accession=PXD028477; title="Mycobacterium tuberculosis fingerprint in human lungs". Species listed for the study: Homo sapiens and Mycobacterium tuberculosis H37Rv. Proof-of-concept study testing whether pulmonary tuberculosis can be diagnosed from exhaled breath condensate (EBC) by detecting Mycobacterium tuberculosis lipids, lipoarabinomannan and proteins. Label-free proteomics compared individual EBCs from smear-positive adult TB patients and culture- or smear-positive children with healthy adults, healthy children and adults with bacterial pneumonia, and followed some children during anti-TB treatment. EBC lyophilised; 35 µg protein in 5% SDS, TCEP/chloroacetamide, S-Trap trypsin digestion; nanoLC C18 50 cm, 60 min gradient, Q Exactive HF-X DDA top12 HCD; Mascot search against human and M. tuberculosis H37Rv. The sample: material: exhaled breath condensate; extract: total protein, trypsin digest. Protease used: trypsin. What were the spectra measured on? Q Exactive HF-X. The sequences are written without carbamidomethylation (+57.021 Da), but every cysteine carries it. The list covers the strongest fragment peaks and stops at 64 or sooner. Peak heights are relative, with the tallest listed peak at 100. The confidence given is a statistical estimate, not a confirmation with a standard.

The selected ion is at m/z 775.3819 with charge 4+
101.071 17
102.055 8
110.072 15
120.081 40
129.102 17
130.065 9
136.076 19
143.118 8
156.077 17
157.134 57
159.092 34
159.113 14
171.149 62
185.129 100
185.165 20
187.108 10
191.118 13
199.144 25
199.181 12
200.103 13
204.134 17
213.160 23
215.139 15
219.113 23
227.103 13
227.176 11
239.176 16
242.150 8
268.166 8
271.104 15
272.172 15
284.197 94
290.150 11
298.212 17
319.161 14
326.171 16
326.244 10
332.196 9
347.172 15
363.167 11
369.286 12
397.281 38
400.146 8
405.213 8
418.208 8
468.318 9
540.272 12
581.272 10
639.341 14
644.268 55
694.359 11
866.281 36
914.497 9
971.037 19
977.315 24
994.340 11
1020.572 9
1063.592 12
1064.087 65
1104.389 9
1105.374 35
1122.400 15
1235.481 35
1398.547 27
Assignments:
immonium Q: 101.071
a1: 102.055
immonium H: 110.072
immonium W: 159.092
a2: 215.139
y2: 272.172
b3-H2O: 326.171
y4: 540.272
y5: 639.341
Putative IDs:
1. ELTPEVLQEWLDELEEM[+15.9949]M[+15.9949]LVVHMPR - uncertain, 60%
Measured neutral mass: 3097.498 Da